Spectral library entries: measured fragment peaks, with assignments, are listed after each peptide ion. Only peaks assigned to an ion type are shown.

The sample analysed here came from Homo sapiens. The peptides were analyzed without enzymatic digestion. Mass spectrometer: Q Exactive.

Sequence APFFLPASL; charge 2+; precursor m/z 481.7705
- picco 120.0791 int. 496 <immonium F>
- picco 132.1020 int. 999 <y1>
- picco 141.1022 int. 217 <a2>
- picco 169.0979 int. 356 <b2>
- picco 219.1346 int. 792 <y2>
- picco 316.1653 int. 282 <b3>
- picco 369.2135 int. 433 <y4-H2O>
- picco 392.1994 int. 546 <PFF internal>
- picco 463.2354 int. 699 <b4>
- picco 500.3094 int. 223 <y5>
- picco 548.3214 int. 503 <a5>
- picco 576.3185 int. 781 <b5>
Reliability: 99%

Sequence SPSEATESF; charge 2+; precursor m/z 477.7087
- picco 145.0968 int. 20 <AT-CO internal>
- picco 155.0815 int. 57 <AT-H2O internal>
- picco 157.0972 int. 121 <a2>
- picco 166.0861 int. 999 <y1>
- picco 173.0922 int. 53 <AT internal>
- picco 185.0923 int. 146 <b2>
- picco 199.0715 int. 48 <SE-H2O internal>
- picco 217.0824 int. 81 <SE internal>
- picco 231.0967 int. 41 <TE internal>
- picco 235.1079 int. 68 <y2-H2O>
- picco 253.1180 int. 457 <y2>
- picco 270.1098 int. 37 <SEA-H2O internal>
- picco 272.1233 int. 60 <b3>
- picco 288.1197 int. 60 <SEA internal>
- picco 296.1237 int. 96 <PSE-H2O internal>
- picco 314.1339 int. 97 <PSE internal>
- picco 373.1719 int. 50 <a4>
- picco 383.1576 int. 114 <b4-H2O>
- picco 385.1707 int. 156 <PSEA internal>
- picco 389.1676 int. 39 <SEAT internal>
- picco 401.1671 int. 125 <b4>
- picco 444.2061 int. 64 <a5>
- picco 454.1921 int. 119 <b5-H2O>
- picco 472.2059 int. 274 <b5>
- picco 555.2415 int. 263 <b6-H2O>
- picco 573.2535 int. 130 <b6>
- picco 684.2778 int. 164 <b7-H2O>
- picco 702.2938 int. 110 <b7>
- picco 771.3138 int. 100 <b8-H2O>
Reliability: 99%

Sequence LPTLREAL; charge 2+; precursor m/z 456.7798
- picco 132.1016 int. 26 <y1>
- picco 171.1126 int. 15 <PT-CO internal>
- picco 183.1490 int. 40 <a2>
- picco 199.1074 int. 17 <PT internal>
- picco 211.1436 int. 29 <b2>
- picco 488.2817 int. 29 <y4>
- picco 601.3663 int. 125 <y5>
- picco 668.3710 int. 88 <PTLREA internal>
- picco 684.4041 int. 28 <y6-H2O>
- picco 702.4131 int. 449 <y6>
- picco 753.4583 int. 23 <a7>
- picco 781.4545 int. 77 <b7>
- picco 799.4639 int. 999 <y7>
- picco 912.5439 int. 41 <p>
Reliability: 90%
Other contenders: LPTAELRL - 5%

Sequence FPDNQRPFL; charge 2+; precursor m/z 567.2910
- picco 132.1016 int. 18 <y1>
- picco 185.0920 int. 26 <PD-CO internal>
- picco 213.0868 int. 48 <PD internal>
- picco 217.1331 int. 68 <a2>
- picco 245.1278 int. 43 <b2>
- picco 327.1290 int. 11 <PDN internal>
- picco 360.1535 int. 12 <b3>
- picco 376.2230 int. 37 <y3>
- picco 484.7505 int. 22 <y8-H2O^2>
- picco 501.7488 int. 14 <b8^2>
- picco 532.3231 int. 44 <y4>
- picco 611.2879 int. 36 <PDNQR internal>
- picco 660.3838 int. 57 <y5>
- picco 741.3258 int. 16 <b6-NH3>
- picco 757.3923 int. 11 <y6-NH3>
- picco 758.3547 int. 34 <b6>
- picco 774.4236 int. 199 <y6>
- picco 827.4143 int. 38 <a7>
- picco 855.4083 int. 92 <b7>
- picco 872.4274 int. 35 <y7-NH3>
- picco 889.4524 int. 463 <y7>
- picco 969.4799 int. 111 <y8-NH3>
- picco 986.5057 int. 999 <y8>
- picco 1133.5702 int. 224 <p>
Reliability: 99%